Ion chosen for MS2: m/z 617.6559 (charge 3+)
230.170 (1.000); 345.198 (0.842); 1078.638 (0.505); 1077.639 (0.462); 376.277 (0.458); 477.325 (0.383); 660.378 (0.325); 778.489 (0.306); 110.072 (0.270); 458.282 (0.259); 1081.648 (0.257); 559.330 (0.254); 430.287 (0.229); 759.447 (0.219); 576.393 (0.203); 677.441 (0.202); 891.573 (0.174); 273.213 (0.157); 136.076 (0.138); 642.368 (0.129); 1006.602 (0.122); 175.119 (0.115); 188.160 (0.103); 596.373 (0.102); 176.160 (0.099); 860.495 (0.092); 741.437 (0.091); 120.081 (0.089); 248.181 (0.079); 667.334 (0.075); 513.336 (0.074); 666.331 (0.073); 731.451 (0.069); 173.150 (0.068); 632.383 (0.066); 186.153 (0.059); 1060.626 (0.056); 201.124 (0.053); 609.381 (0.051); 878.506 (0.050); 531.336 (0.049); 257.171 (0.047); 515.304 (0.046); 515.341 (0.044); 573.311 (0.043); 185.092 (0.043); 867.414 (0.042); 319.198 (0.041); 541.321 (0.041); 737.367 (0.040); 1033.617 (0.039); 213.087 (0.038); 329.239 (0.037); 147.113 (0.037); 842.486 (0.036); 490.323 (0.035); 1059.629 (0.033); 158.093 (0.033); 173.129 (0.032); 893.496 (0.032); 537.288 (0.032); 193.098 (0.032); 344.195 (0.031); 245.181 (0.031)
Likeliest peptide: (+229.16)-GSYEAETEELHK(+229.16) (fairly high)
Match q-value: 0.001; From protein: Histone PARylation factor 1-like (CG1218, Q9VNI3); Location: 86-97; Organism: Drosophila melanogaster; Observed mass: 1849.946 Da
Fragment ions: 230.170 tag ion; 376.277 y1; 110.072 Imm-H; 136.076 Imm-Y; 513.336 y2; 666.331 b4; 257.171 y2^2; 737.367 b5; 537.288 b3

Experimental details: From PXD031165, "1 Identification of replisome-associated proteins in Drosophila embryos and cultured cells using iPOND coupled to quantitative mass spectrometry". The sample analysed here came from Drosophila melanogaster. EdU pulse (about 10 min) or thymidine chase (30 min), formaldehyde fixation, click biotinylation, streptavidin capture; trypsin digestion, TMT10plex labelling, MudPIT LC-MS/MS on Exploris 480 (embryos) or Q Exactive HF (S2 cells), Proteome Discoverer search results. Sample conditions: extract: iPOND streptavidin pull-down of EdU-labelled nascent chromatin; multiplexed conditions: EdU pulse and thymidine chase replicates. The protease used was trypsin. Acquired with HCD fragmentation.